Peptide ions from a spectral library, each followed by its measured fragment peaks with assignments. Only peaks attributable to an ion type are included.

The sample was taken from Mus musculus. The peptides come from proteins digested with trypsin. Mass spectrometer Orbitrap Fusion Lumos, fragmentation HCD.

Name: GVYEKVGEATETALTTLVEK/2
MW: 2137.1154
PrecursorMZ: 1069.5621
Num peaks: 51
258.144 31 y(2)-H2O
265.117 7 internal YE-CO
276.154 18 y(2)
286.138 6 internal VGE
293.113 37 internal YE
320.160 35 b(3)
375.223 21 y(3)
421.206 27 a(4)
449.200 34 b(4)
488.307 15 y(4)
520.275 8 internal VYEK
559.288 6 b(5)-H2O
577.294 19 b(5)
589.354 20 y(5)
648.370 12 a(6)
658.351 24 b(6)-H2O
659.335 14 b(6)-NH3
676.366 76 b(6)
690.402 27 y(6)
733.382 15 b(7)
803.487 13 y(7)
816.904 6 b(16)-H2O++
817.410 10 b(16)-NH3++
845.464 17 y(16)++
845.968 22 y(16)++ M+1
862.433 14 b(8)
874.522 9 y(8)
933.463 12 b(9)
975.559 15 y(9)
1034.526 7 b(10)
1061.057 15 precursor-NH3++
1104.609 11 y(10)
1163.557 6 b(11)
1187.629 6 y(11)-H2O
1205.661 25 y(11)
1264.595 7 b(12)
1276.701 29 y(12)
1277.700 32 y(12) M+1
1317.644 6 b(13)-H2O
1335.621 12 b(13)
1405.749 13 y(13)
1406.741 18 y(13) M+1
1444.760 7 y(14)-H2O
1445.751 8 y(14)-NH3
1448.719 7 b(14)
1449.728 9 b(14) M+1
1462.770 100 y(14)
1543.811 6 y(15)-H2O
1561.828 47 y(15)
1562.833 54 y(15) M+1
1689.911 12 y(16)
Confidence in the match: 0.99

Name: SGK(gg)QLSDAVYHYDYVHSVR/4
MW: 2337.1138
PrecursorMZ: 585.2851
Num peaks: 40
175.118 15 y(1)
249.642 33 y(4)++
273.133 10 internal YH-CO
274.103 11 internal SDA
301.129 35 internal YH
361.217 42 y(3)
380.707 13 y(6)++
387.197 69 b(3)
392.522 15 y(9)+++
446.878 22 y(10)+++
498.278 64 y(4)
503.581 24 y(12)+++
515.256 20 b(4)
519.754 30 y(8)++
541.225 12 internal YDYV
541.921 10 y(13)+++
549.274 28 y(17)++++
549.520 17 y(17)++++ M+1
570.930 44 y(14)+++
581.031 15 precursor-NH3++++
581.279 12 precursor-NH3++++ M+1
588.282 100 y(9)++
597.342 11 y(5)
608.627 21 y(15)+++
628.338 15 b(5)
669.813 88 y(10)++
719.344 30 y(11)++
732.354 8 b(12)++
754.863 40 y(12)++
760.405 25 y(6)
789.863 9 b(13)++
812.376 46 y(13)++
830.400 9 b(7)
855.897 87 y(14)++
875.432 42 y(7)
901.433 17 b(8)
912.433 21 y(15)++
1000.502 10 b(9)
1038.492 75 y(8)
1338.618 11 y(10)
Confidence in the match: 0.99

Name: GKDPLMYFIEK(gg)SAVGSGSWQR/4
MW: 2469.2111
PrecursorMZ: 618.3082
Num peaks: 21
245.129 11 y(3)++
283.142 8 b(3)-H2O
303.176 10 y(2)
380.181 9 y(7)-H2O++
489.257 19 y(3)
511.286 16 b(5)
576.284 23 y(4)
625.293 8 b(6)-NH3
633.307 36 y(5)
642.325 36 b(6)
694.337 9 y(12)-H2O++
703.341 9 y(12)++
720.340 26 y(6)
759.351 17 y(7)-H2O
759.882 9 y(13)++
777.359 100 y(7)
805.390 38 b(7)
876.430 23 y(8)
947.474 17 y(9)
952.460 27 b(8)
1034.493 29 y(10)
Confidence in the match: 0.99

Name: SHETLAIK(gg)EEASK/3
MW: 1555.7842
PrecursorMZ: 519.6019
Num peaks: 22
147.112 15 y(1)
225.097 30 b(2)
234.143 20 y(2)
305.180 17 y(3)
354.140 17 b(3)
403.205 18 y(6)++
416.214 8 y(4)-H2O
434.225 19 y(4)
437.180 10 b(4)-H2O
455.186 19 b(4)
459.746 30 y(7)++
495.267 7 y(8)++
540.275 8 a(5)
550.260 19 b(5)-H2O
563.267 63 y(5)
568.273 38 b(5)
621.296 21 b(6)-H2O
639.306 100 b(6)
752.393 31 b(7)
805.402 83 y(6)
918.488 24 y(7)
989.527 12 y(8)
Confidence in the match: 0.99

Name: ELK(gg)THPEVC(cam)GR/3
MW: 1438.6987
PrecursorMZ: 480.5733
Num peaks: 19
175.118 9 y(1)
199.106 8 internal PE-CO
215.138 15 a(2)
227.102 9 internal PE
239.113 13 internal TH
359.171 100 y(6)++
392.169 14 y(3)
427.698 8 y(7)++
467.263 7 b(3)-H2O
474.569 8 precursor-H2O+++
474.904 9 precursor-NH3+++
478.223 10 y(8)++
491.240 32 y(4)
599.290 21 y(9)++
620.282 24 y(5)
705.365 5 b(5)-H2O
717.335 79 y(6)
854.396 9 y(7)
955.438 4 y(8)
Confidence in the match: 0.99